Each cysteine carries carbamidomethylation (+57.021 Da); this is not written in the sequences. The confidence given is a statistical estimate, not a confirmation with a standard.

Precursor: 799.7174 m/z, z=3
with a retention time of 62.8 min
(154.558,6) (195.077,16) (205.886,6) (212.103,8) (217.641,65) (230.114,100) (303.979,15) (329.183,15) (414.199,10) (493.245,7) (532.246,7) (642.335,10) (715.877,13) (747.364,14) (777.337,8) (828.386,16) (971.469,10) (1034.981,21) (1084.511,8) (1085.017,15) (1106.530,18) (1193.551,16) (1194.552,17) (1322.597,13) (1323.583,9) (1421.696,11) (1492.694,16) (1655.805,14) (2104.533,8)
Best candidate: TQVGAGEVYAVESPHFTNEAYK - 90%
PTMs: none
Molecular formula: C107H157N27O36
Calculated monoisotopic mass: 2396.1285 Da
Matched intensity: 56%
From protein: Neural cell adhesion molecule L1 (nfasca, A0AB32U460)
Location: 1028-1049
Organism: Danio rerio
Ion assignments: 212.103 = b2-H2O | 230.114 = b2 | 329.183 = b3 | 828.386 = y14(2+) | 1034.981 = y19(2+) | 1084.511 = y20(2+) | 1085.017 = y20(2+) isotope | 1106.530 = y9 | 1193.551 = y10 | 1194.552 = y10 isotope | 1322.597 = y11 | 1421.696 = y12 | 1492.694 = y13

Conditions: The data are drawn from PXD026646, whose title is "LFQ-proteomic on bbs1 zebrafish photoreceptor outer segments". Sample species: Danio rerio. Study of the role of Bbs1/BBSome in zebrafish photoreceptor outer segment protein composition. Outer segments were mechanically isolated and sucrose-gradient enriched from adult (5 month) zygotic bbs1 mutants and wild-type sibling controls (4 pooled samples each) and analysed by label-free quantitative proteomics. Conditions of this sample: material: photoreceptor outer segments (retina); genotype: bbs1 knockout; time: adult, 5 months; extract: sucrose gradient enriched outer segments. Protease: trypsin. Precursors were fragmented using HCD; instrument: Q Exactive HF.